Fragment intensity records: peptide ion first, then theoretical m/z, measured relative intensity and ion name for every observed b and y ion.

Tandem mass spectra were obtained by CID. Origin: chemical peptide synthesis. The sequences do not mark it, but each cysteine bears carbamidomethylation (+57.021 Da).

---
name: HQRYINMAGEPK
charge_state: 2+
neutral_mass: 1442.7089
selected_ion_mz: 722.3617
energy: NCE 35
peak_mz: [1200.558,600.783,244.166,653.832,1014.494,649.309,1071.515,507.751,943.457,430.230,698.373,536.261,585.289,632.307,746.350,472.232,501.267,589.803,812.416,1022.498,1178.599,316.657,373.208,422.226,266.125,859.434]
ab: [100,28,23,13,12,10,8,7,7,6,6,5,5,5,5,4,4,4,3,3,3,2,2,2,1,1]
assignment: ["b10","b10++","y2","y11++","b8","b11++","b9","b8++","b7","y4","b5","b9++","b4","y6","y7","b7++","y5","y10++","b6","y9","y10","y6++","y3","b3","b2","y8"]

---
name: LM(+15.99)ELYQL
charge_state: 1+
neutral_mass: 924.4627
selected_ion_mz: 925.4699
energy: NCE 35
peak_mz: [794.375,666.317,503.253,390.169,665.350,536.308,812.386,423.224,261.127]
ab: [100,66,31,9,9,4,4,3,2]
assignment: ["b6","b5","b4","b3","y5","y4","y6","y3","b2"]

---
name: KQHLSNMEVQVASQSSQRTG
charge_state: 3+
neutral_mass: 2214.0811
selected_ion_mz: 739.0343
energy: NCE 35
peak_mz: [683.351,647.832,726.867,1020.507,708.379,834.412,598.298,850.401,635.311,921.438,941.957,790.896,548.279,979.971,877.928,534.269,1044.000,461.247,574.786,333.188,624.321,763.369,484.735,688.842,594.336,1067.530,425.704,510.757,968.462,1148.565,854.900,1247.634,420.213,507.304,754.362,911.442,1195.589,297.672,382.188,394.220,811.384,839.419,1070.532,1294.657,254.156,1365.694]
ab: [100,84,66,52,48,44,38,32,30,28,28,25,20,19,18,13,12,11,11,10,10,10,9,7,6,6,5,5,5,5,4,4,3,3,3,3,3,2,2,2,2,2,2,2,1,1]
assignment: ["b12++","b11++","b13++","y10","b6","b15++","b10++","y8","y6","y9","b17++","b14++","y5","y18++","b16++","b9++","y19++","y4","y11++","y3","y12++","y7","b8++","y13++","b5","b9","y8++","y10++","b8","y11","y16++","y12","b7++","b4","y14++","y17++","b10","b5++","y7++","b3","y15++","b7","b19++","b11","b4++","b12"]

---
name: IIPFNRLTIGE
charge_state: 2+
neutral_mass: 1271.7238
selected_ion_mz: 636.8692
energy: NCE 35
peak_mz: [523.785,1046.563,227.175,534.832,955.572,318.166,1068.656]
ab: [100,14,3,2,2,1,1]
assignment: ["y9++","y9","b2","b9++","b8","y3","b9"]